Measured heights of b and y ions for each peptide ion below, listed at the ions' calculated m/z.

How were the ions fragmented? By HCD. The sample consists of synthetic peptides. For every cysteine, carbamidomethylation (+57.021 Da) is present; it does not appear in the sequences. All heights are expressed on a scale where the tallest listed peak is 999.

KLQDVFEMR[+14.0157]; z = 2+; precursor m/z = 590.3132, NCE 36
189.135 383 y1
242.186 58 b2
320.175 488 y2
370.245 46 b3
449.218 151 y3
596.286 349 y4
695.354 476 y5
810.381 592 y6
938.440 999 y7
1051.524 697 y8

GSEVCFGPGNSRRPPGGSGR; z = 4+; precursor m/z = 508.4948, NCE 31
145.061 40 b2
274.103 60 b3
373.172 20 b4
432.229 50 y13+++
451.236 230 y14+++
500.259 370 y15+++
553.602 999 y16+++
586.625 470 y17+++
627.321 30 y7
629.639 180 y18+++
676.351 10 y14++

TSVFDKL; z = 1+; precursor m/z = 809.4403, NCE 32
189.087 339 b2
260.197 999 y2
288.155 711 b3
375.224 660 y3
435.224 203 b4
522.292 677 y4
550.251 390 b5
621.361 288 y5

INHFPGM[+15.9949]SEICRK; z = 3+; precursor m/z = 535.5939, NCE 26
147.113 62 y1
228.134 219 b2
288.668 156 y4++
365.193 375 b3
396.705 94 y6++
407.189 62 b7++
463.245 219 y3
470.223 62 y7++
498.734 62 y8++
512.262 219 b4
547.260 968 y9++
576.329 312 y4
620.794 937 y10++
666.336 125 b6
689.324 999 y11++
705.371 125 y5
729.834 31 b12++
746.345 156 y12++
792.403 281 y6
813.371 62 b7
1093.513 156 y9

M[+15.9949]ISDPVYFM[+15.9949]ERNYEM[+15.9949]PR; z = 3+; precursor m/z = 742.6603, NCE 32
175.119 143 y1
261.127 951 b2
272.172 214 y2
348.159 357 b3
419.207 143 y3
463.186 214 b4
491.232 95 y7++
548.250 24 y4
555.753 48 y8++
629.271 71 y9++
702.805 143 y10++
784.337 285 y11++
825.356 48 y6
833.871 143 y12++
882.398 999 y13++
939.911 143 y14++
981.457 190 y7
983.427 428 y15++
1039.969 24 y16++

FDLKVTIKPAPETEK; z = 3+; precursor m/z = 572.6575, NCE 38
147.113 200 y1
263.103 330 b2
276.155 80 y2
302.153 100 y5++
376.187 110 b3
377.203 360 y3
386.198 130 y7++
450.245 50 y8++
504.282 60 b4
506.246 70 y4
521.818 10 b9++
557.337 60 b10++
603.298 999 y5
606.845 40 y11++
670.893 40 y12++
674.336 210 y6
704.398 100 b6
727.435 10 y13++
771.388 629 y7
817.482 30 b7
899.483 80 y8
1012.567 20 y9
1113.615 50 y10
1212.683 20 y11

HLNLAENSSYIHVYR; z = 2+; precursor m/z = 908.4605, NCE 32
175.119 110 y1
251.150 999 b2
338.182 140 y2
365.193 250 b3
437.251 90 y3
478.277 130 b4
549.314 130 b5
574.310 220 y4
678.357 110 b6
687.394 60 y5
783.389 80 y13++
839.931 60 y14++
850.457 90 y6
937.489 120 y7
1024.521 210 y8
1129.527 60 b10
1138.564 280 y9
1267.607 320 y10
1338.644 549 y11
1451.728 280 y12
1565.771 909 y13
1678.855 130 y14

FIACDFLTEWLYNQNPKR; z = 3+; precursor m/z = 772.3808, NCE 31
175.119 275 y1
261.160 999 b2
303.214 31 y2
332.197 214 b3
378.709 31 y6++
400.267 459 y3
460.241 82 y7++
492.228 20 b4
514.310 265 y4
516.783 51 y8++
607.254 173 b5
609.823 112 y9++
642.368 214 y5
674.344 61 y10++
724.868 224 y11++
754.323 41 b6
756.411 500 y6
781.410 143 y12++
854.944 194 y13++
867.407 20 b7
912.457 184 y14++
919.474 866 y7
992.473 214 y15++
1027.991 805 y16++
1032.558 489 y8
1084.533 41 y17++
1097.497 31 b9
1218.638 408 y9
1347.680 204 y10
1448.728 275 y11
1561.812 61 y12

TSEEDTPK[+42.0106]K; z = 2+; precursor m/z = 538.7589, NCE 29
147.113 260 y1
189.087 679 b2
317.218 80 y2
318.130 50 b3
414.271 999 y3
515.319 330 y4
630.346 340 y5
759.388 699 y6
888.431 749 y7
975.463 210 y8

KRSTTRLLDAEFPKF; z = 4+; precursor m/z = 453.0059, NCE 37
166.086 130 y1
196.121 30 y3++
285.203 20 b2
294.181 180 y2
357.880 30 b9+++
365.720 80 b6++
391.234 280 y3
422.262 20 b7++
478.804 60 b8++
536.317 999 b9++
538.302 80 y4
571.836 240 b10++
636.357 430 b11++
709.891 20 b12++

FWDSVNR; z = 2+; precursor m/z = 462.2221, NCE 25
175.119 20 y1
289.162 20 y2
334.155 200 b2
388.230 30 y3
388.688 50 y6++
449.182 40 b3
475.262 200 y4
590.289 999 y5
776.369 220 y6

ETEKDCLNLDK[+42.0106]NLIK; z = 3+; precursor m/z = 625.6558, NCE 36
147.113 430 y1
231.098 70 b2
260.197 290 y2
329.218 20 y5++
373.281 150 y3
443.274 50 y7++
487.324 290 y4
603.262 120 b5
657.429 719 y5
763.293 180 b6
772.456 999 y6
876.377 60 b7
885.540 509 y7
990.420 60 b8
999.583 310 y8
1218.531 20 b10

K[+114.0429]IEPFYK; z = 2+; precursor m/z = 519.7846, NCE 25
147.113 390 y1
310.176 280 y2
356.229 330 b2
485.272 619 b3
554.297 999 y4
683.340 949 y5
729.393 220 b5
796.424 220 y6
892.456 360 b6

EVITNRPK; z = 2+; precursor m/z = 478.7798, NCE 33
229.118 280 b2
244.166 70 y2
308.182 90 y5++
364.724 200 y6++
414.259 60 y7++
514.310 260 y4
615.357 999 y5
728.441 949 y6